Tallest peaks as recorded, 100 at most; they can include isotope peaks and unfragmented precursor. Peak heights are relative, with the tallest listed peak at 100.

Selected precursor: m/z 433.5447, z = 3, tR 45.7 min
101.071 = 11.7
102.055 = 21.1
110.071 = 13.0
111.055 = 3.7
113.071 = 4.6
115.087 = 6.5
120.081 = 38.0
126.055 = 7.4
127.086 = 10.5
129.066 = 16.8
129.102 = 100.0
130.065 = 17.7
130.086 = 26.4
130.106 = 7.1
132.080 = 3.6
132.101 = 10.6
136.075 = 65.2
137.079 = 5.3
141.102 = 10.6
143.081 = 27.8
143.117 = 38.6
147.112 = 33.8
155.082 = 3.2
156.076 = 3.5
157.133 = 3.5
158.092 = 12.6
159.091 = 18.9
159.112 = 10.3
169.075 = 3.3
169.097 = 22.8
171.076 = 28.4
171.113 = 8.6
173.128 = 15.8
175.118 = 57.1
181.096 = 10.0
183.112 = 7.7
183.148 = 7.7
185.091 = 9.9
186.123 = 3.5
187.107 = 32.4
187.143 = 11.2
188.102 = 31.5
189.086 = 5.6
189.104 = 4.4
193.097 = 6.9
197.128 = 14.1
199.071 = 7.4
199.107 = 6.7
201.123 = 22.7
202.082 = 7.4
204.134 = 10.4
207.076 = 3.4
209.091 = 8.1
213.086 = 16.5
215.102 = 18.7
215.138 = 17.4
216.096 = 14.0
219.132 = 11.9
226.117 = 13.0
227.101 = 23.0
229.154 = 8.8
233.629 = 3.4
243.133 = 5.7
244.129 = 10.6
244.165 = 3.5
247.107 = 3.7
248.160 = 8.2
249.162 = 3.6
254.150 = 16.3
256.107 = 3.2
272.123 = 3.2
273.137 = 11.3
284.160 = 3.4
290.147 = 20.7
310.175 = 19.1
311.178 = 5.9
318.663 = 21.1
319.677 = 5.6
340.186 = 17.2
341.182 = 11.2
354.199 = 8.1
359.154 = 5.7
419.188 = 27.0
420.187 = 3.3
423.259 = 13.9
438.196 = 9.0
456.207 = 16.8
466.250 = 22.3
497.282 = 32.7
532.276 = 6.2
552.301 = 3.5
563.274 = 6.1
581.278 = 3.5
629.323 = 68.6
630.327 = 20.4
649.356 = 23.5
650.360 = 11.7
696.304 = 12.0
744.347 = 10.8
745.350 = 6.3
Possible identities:
* VDPDKDPIEDR, high
Error: -2.1 ppm
Explained intensity: 21%
Bonds covered: 7 of 10
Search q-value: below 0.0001
Protein: Laminin alpha 4 (lama4, Q2TJF5)
Taxon: Danio rerio
Measured neutral mass: 1297.612 Da
Peak annotations: 102.055 (immonium E) | 158.092 (y1-17) | 175.118 (y1) | 187.107 (a2) | 215.102 (b2) | 284.160 (a3) | 290.147 (y2) | 419.188 (y3) | 420.187 (y3 M+1) | 532.276 (y4) | 629.323 (y5) | 630.327 (y5 M+1) | 744.347 (y6) | 745.350 (y6 M+1)

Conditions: Origin (species): Danio rerio. Recorded for this sample: material: whole larvae; time: 6 days post fertilization. Proteins were subjected to digestion with trypsin. Instrument of acquisition: Q Exactive.